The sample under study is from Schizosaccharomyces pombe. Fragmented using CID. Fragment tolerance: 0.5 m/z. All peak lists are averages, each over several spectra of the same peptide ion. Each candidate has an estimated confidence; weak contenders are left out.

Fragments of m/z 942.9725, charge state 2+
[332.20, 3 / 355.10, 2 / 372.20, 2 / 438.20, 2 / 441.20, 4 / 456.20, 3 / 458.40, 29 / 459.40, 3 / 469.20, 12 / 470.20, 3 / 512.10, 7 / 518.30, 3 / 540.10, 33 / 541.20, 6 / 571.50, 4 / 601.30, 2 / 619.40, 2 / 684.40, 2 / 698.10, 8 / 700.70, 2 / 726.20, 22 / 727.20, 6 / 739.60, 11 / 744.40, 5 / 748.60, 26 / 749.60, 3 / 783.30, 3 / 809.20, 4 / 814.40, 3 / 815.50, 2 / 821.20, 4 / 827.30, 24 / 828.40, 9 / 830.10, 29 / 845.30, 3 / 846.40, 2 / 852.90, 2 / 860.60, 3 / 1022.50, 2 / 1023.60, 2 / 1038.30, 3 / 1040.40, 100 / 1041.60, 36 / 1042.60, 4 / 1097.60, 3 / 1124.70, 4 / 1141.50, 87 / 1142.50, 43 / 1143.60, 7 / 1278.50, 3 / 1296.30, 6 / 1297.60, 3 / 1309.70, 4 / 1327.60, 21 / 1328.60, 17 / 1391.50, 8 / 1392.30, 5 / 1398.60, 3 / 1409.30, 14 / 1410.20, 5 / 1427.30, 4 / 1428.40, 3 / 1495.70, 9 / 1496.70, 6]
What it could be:
- EPYPAWTPENELPLTK, probability 99%
Mods: none | Chemical formula: C88H129N19O27 | Calculated mass: 1883.9305 Da | Intensity explained: 79% | Cleavages seen: 8 of 15 | Protein: 1,3-beta-glucan synthase component bgs4 (bgs4, O74475) | Order taken from the database: E1-P2, P8-E9, N10-L12, P13-K16
Fragment ions: 1040.40 (y9), 1141.50 (y10), 1142.50 (y10 isotope), 1041.60 (y9 isotope), 540.10 (b5-H2O), 830.10 (y14++), 458.40 (y4), 748.60 (y13++), 827.30 (b7-H2O), 726.20 (b6-H2O), 1327.60 (y11), 1328.60 (y11 isotope), 469.20 (b4-H2O), 739.60 (y13-H2O++), 828.40 (b7-H2O isotope), 1495.70 (y13), 744.40 (b6), 1309.70 (y11-H2O), 441.20 (y4-NH3), 1297.60 (b11-NH3), 459.40 (y4 isotope), 814.40 (y7), 845.30 (b7), 1398.60 (y12), 470.20 (b4-H2O isotope), 1022.50 (y9-H2O), 372.20 (b3-H2O), 815.50 (y7 isotope)